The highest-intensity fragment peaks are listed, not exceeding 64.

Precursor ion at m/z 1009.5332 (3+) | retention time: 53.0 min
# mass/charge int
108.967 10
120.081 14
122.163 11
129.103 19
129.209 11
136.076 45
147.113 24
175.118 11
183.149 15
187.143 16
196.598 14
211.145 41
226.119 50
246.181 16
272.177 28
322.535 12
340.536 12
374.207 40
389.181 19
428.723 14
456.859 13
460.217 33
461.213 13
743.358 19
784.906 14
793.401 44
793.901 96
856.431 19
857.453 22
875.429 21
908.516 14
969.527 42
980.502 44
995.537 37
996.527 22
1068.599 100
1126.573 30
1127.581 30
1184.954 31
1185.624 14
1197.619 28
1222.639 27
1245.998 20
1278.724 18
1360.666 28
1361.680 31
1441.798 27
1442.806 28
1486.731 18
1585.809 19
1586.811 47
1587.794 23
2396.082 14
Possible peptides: {"DKGVDEVLLVPLYPQYAMSSFETVVVK": "high, 99%"}
PTMs: none
Elemental formula: C140H220N30O42S
Precursor mass error: +1.8 ppm
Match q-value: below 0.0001
Protein: Ferrochelatase (hemH, F0R9N5)
Location: 111-137
Species: Cellulophaga lytica
Neutral mass: 3025.578 Da
Peak labels: 120.081 -> Imm-F, 129.103 -> y1-H2O, 136.076 -> Imm-Y, 147.113 -> y1, 183.149 -> internal PL-CO, 211.145 -> internal PL, 226.119 -> b2-H2O, 246.181 -> y2, 374.207 -> internal PLY, 389.181 -> internal YPQ, 428.723 -> b8++, 460.217 -> internal PQYA, 743.358 -> b7, 793.401 -> y14++, 856.431 -> b8, 908.516 -> y8, 969.527 -> b9, 995.537 -> y9, 1068.599 -> b10, 1126.573 -> y10, 1127.581 -> y10 13C, 1197.619 -> y11, 1278.724 -> b12, 1360.666 -> y12, 1361.680 -> y12 13C, 1441.798 -> b13, 1442.806 -> b13 13C, 1585.809 -> y14

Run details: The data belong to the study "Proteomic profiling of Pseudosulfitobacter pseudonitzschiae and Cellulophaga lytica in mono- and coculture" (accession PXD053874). Species listed for the study: Cellulophaga lytica and Pseudosulfitobacter pseudonitzschiae. Conditions of this sample: material: cells from agar colonies; medium: RMAR agar (1.2% agar). The protease used was trypsin. The instrument was Orbitrap Exploris 480, and the fragmentation method was HCD.